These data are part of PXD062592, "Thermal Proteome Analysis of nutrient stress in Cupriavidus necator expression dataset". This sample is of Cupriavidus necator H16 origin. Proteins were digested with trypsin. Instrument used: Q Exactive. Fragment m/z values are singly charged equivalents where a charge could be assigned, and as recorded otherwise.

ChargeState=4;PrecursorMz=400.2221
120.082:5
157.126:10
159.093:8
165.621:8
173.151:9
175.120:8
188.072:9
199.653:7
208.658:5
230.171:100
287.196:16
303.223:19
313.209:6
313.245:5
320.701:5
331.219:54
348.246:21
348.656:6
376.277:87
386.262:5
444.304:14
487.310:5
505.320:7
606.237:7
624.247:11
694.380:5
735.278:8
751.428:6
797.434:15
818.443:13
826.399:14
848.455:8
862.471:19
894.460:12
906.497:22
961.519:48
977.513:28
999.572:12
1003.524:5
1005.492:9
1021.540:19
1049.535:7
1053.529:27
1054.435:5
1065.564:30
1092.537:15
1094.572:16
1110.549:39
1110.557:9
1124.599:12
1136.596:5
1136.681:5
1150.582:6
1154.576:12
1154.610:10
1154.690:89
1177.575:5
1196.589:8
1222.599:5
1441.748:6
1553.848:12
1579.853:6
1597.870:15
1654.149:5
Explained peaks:
W immonium	159.093
whole tag	230.171
a1	303.223
b1	331.219
y1	376.277
b2	444.304
y4	826.399
y6	1053.529
y7	1154.576
b8	1222.599
prec	1597.870
ID: [TMT6plex]-TITVQPWEK[TMT6plex] + a calcium ion in place of two protons (+37.947 Da) (site open) (likely)
Precursor neutral mass: 1596.859 Da